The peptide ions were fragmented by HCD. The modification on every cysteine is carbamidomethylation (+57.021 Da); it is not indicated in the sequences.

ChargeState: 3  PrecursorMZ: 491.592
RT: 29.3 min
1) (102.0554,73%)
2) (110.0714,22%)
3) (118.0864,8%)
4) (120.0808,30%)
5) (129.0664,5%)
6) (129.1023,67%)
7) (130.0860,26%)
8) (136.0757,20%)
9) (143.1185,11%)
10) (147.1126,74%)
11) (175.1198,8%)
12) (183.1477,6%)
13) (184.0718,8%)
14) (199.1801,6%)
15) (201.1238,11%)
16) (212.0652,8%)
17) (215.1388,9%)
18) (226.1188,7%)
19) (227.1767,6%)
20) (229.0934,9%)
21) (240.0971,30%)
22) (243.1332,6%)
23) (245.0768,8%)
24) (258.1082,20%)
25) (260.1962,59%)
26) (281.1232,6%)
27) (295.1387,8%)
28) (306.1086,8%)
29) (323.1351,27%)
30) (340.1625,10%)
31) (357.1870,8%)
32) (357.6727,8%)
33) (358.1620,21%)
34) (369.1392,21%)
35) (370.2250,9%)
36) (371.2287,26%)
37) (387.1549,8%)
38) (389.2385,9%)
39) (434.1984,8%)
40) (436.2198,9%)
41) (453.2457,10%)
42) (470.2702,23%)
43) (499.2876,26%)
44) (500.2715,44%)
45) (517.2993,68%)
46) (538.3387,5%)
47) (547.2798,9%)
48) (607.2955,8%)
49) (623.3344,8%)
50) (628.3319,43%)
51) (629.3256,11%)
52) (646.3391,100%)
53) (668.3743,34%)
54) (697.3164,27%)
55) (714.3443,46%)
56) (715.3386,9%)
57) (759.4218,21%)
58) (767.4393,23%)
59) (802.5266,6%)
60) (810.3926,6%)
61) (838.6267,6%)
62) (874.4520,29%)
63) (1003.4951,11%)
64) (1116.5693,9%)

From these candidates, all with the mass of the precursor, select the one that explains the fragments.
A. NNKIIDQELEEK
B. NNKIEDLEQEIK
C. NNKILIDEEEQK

Answer: B
b and y ions with a match: 6 for A, 15 for B and 6 for C.

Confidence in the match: 0.99
Assigned peaks: 102.0554 = immonium E | 129.1023 = y1-H2O | 130.0860 = y1-NH3 | 147.1126 = y1 | 212.0652 = b2-NH3 | 215.1388 = int(IE-CO) | 229.0934 = b2 | 240.0971 = int(EQ-H2O) | 243.1332 = int(IE) | 245.0768 = int(ED) | 258.1082 = int(EQ) | 260.1962 = y2 | 340.1625 = b3-NH3 | 357.1870 = b3 | 357.6727 = b6^2+ | 358.1620 = int(IED) | 371.2287 = y3-H2O | 389.2385 = y3 | 453.2457 = b4-NH3 | 470.2702 = b4 | 499.2876 = y4-H2O | 500.2715 = y4-NH3 | 517.2993 = y4 | 607.2955 = b10^2+ | 628.3319 = y5-H2O | 646.3391 = y5 | 697.3164 = b6-NH3 | 714.3443 = b6 | 759.4218 = y6 | 810.3926 = b7-NH3 | 874.4520 = y7 | 1003.4951 = y8 | 1116.5693 = y9